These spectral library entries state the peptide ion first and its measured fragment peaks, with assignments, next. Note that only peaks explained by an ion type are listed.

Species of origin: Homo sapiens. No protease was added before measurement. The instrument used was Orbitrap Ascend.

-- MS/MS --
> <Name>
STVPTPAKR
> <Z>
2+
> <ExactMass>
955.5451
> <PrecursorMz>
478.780
• 161.092 → 30 (a2),
• 171.077 → 42 (b2-H2O),
• 171.113 → 25 (int. PT-CO),
• 175.119 → 20 (y1),
• 189.087 → 36 (b2),
• 199.108 → 31 (int. PT),
• 236.156 → 19 (y4^2),
• 270.145 → 99 (b3-H2O),
• 375.734 → 10 (y7-H2O^2),
• 471.304 → 137 (y4),
• 572.352 → 41 (y5),
• 651.396 → 82 (y6-H2O),
• 669.405 → 999 (y6),
• 768.473 → 178 (y7),
• 956.554 → 235 (precursor)
Match confidence: 0.99